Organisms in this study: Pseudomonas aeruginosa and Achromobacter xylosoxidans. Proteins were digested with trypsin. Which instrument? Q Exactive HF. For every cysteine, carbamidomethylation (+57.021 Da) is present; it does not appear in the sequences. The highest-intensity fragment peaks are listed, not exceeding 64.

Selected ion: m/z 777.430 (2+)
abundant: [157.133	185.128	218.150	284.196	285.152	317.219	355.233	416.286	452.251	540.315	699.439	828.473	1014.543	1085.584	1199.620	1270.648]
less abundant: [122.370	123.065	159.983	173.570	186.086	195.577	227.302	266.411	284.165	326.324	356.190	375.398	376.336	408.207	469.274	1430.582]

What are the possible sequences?
AIVANAGEEPSVVVAK (confident)

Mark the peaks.
b_2 = 185.128; y_10 = 1014.543; y_7 = 699.439; b_3 = 284.196; a_2 = 157.133; y_11 = 1085.584; y_12 = 1199.620; y_8 = 828.473; y_4 = 416.286; y_3 = 317.219; y_2 = 218.150; b_4 = 355.233; b_6 = 540.315; y_13 = 1270.648; b_5-NH3 = 452.251; int AN = 186.086; int VANA = 356.190; b_5 = 469.274

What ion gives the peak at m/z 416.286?
The peak at m/z 416.286 belongs to y_4, i.e. the last 4 residues (VVAK), charge 1+.

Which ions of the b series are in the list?
b2, b3, b4, b5 and b6.